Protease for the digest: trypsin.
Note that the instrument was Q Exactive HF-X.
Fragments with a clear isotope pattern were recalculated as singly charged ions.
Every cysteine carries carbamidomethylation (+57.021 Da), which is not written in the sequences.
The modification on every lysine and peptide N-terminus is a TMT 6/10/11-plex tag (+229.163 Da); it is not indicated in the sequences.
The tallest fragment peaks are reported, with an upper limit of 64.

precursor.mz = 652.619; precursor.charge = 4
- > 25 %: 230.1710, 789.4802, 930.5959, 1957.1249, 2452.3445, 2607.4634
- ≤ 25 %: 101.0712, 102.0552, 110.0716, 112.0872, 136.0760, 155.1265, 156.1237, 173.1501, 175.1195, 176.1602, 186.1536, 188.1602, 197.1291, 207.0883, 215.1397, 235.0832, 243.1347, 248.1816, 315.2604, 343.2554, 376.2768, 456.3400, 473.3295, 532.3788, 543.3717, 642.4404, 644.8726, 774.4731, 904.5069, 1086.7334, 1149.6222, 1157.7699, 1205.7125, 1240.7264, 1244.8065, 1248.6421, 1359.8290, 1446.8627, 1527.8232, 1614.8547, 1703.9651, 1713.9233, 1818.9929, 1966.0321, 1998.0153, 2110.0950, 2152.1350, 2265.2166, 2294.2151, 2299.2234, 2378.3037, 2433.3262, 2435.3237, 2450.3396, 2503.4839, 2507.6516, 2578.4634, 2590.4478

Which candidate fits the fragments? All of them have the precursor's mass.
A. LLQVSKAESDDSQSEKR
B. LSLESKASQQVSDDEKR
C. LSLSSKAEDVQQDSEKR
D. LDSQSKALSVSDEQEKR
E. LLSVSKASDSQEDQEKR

E, i.e. LLSVSKASDSQEDQEKR.

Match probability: 99%
Ions assigned: imm. Q at 101.07, imm. E at 102.06, imm. R-NH3 at 112.09, y1 at 175.12, cleaved tag at 230.17, a1 at 315.26, b1 at 343.26, b2 at 456.34, y2 at 532.38, b3 at 543.37, b4 at 642.44, y4 at 789.48, y5 at 904.51, b6 at 1086.73, b7 at 1157.77, b8 at 1244.81, y8 at 1248.64, b9 at 1359.83, b10 at 1446.86, b12 at 1703.97, b13 at 1818.99, y13 at 1966.03, y15 at 2152.14, y16 at 2265.22, precursor at 2607.46